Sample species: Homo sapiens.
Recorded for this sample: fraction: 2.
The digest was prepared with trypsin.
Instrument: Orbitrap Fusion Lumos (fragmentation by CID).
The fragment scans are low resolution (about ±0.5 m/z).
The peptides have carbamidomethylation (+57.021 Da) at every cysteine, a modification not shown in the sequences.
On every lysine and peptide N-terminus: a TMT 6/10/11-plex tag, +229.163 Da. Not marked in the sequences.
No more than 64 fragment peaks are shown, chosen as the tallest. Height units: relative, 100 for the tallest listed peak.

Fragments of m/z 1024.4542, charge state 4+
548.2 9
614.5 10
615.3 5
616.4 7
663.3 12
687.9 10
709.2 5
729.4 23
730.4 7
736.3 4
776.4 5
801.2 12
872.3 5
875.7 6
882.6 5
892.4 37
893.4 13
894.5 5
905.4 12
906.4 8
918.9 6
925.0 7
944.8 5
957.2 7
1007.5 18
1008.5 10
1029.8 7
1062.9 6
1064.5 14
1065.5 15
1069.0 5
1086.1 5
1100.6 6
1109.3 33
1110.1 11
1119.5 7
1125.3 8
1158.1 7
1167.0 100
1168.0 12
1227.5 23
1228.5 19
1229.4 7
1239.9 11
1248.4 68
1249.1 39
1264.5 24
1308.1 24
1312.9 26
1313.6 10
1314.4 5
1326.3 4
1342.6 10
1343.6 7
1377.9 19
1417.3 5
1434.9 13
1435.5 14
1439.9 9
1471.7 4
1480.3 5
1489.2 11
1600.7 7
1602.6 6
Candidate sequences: {"EEQLYDGYDEEYDCPILDEDRVVDELDNQMR": "almost certain"}
PTMs: only the fixed ones; Elemental formula: C170[13C]4H261N42[15N]O67S2; Precursor mass error: -0.2 ppm; Intensity explained: 60%; From protein: Adenylate kinase isoenzyme 6 (AK6, Q9Y3D8); Residues: 40-70; Species: Homo sapiens
Annotated peaks:
- 548.2: y4
- 614.5: b8^2
- 616.4: b3
- 663.3: y5
- 687.9: y11^2
- 729.4: b4
- 730.4: b4 M+1
- 776.4: y6
- 892.4: b5
- 893.4: b5 M+1
- 905.4: y7
- 906.4: y7 M+1
- 1007.5: b6
- 1008.5: b6 M+1
- 1064.5: b7
- 1109.3: y18^2
- 1119.5: y9
- 1125.3: b16^2
- 1167.0: y19^2
- 1227.5: b8
- 1228.5: b8 M+1
- 1248.4: y20^2
- 1312.9: y21^2
- 1342.6: b9
- 1343.6: b9 M+1
- 1434.9: y23^2
- 1602.6: y26^2